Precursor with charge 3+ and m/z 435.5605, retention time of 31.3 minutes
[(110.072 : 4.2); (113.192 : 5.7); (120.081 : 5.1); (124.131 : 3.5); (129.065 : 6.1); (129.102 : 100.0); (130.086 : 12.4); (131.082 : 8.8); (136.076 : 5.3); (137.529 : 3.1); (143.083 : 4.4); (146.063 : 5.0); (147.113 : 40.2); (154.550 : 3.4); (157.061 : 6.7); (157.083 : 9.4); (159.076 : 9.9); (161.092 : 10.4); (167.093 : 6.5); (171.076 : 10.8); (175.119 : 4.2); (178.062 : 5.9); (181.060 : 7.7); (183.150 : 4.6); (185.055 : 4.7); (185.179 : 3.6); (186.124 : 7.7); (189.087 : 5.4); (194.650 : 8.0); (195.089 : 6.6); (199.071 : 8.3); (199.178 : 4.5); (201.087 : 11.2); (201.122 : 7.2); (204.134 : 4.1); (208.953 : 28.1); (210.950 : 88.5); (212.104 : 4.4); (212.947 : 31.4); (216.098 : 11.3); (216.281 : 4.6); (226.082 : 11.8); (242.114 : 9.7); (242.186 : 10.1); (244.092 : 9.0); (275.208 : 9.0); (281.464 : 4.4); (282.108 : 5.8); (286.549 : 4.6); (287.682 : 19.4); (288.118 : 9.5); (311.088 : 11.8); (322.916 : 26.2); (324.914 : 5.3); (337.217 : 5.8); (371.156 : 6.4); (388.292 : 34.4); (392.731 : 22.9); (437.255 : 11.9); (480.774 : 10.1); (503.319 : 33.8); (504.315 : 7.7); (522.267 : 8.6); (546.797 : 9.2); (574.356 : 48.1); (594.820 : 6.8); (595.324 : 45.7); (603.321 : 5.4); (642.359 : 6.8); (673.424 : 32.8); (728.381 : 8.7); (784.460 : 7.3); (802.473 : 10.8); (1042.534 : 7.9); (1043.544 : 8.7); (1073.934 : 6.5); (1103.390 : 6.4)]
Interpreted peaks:
m/z 147.113: y1
m/z 275.208: y2
m/z 388.292: y3
m/z 194.650: y3(2+)
m/z 503.319: y4
m/z 574.356: y5
m/z 287.682: y5(2+)
m/z 673.424: y6
m/z 337.217: y6(2+)
m/z 802.473: y7
m/z 437.255: y8(2+)
m/z 480.774: y9(2+)
m/z 244.092: b2
m/z 129.102: y1-18
m/z 130.086: y1-17
m/z 784.460: y7-18
m/z 392.731: y7-18(2+)
m/z 226.082: b2-18
m/z 216.098: a2
m/z 288.118: internal SAE
Possible sequences:
* NETSAEVADLKK [very strong, 99%]
Modifications: none
Formula: C54H93N15O22
Theoretical neutral mass: 1303.6620 Da
Mass error: -1.8 ppm
Cleavages seen: 10 of 11
Taxon: Homo sapiens
Measured neutral mass: 1303.660 Da

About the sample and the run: Origin (species): Homo sapiens. Fragmentation was carried out by HCD.